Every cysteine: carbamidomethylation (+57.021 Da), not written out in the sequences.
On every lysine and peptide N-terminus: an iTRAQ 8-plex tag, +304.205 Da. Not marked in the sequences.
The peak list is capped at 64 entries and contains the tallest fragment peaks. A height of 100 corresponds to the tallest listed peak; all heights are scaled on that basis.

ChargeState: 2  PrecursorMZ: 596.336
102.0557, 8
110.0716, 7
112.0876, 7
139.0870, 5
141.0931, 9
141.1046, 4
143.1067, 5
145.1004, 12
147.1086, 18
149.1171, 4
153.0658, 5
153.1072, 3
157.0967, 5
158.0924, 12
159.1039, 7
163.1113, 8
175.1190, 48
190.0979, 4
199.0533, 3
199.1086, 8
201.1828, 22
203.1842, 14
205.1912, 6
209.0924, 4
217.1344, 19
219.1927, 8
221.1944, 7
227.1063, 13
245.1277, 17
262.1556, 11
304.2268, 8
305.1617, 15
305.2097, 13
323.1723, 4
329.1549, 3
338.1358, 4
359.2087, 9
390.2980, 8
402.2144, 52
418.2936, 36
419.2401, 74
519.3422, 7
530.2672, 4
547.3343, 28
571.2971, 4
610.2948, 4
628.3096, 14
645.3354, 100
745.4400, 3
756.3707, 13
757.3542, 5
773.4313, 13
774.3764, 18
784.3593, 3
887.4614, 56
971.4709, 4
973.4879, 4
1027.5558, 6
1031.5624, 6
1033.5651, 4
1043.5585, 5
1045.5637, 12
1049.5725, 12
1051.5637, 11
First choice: IEPEPFR
How sure: 0.70
Explained peaks:
102.0557,immonium E
112.0876,immonium R-NH3
158.0924,y1-NH3
175.1190,y1
217.1344,internal PF-CO
245.1277,internal PF
305.1617,y2-NH3
305.2097,tag ion
323.1723,y5 2+
390.2980,a1
402.2144,y3-NH3
418.2936,b1
419.2401,y3
519.3422,a2
530.2672,y4-H2O
547.3343,b2
628.3096,y5-NH3
645.3354,y5
745.4400,a4
756.3707,y6-H2O
757.3542,y6-NH3
773.4313,b4
774.3764,y6

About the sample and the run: Sample: Capra hircus. Recorded for this sample: strain: Anhui white goat; material: ovary; itraq mix: prepubertal and pubertal ovaries. Proteins were subjected to digestion with trypsin. Spectrometer: Q Exactive HF.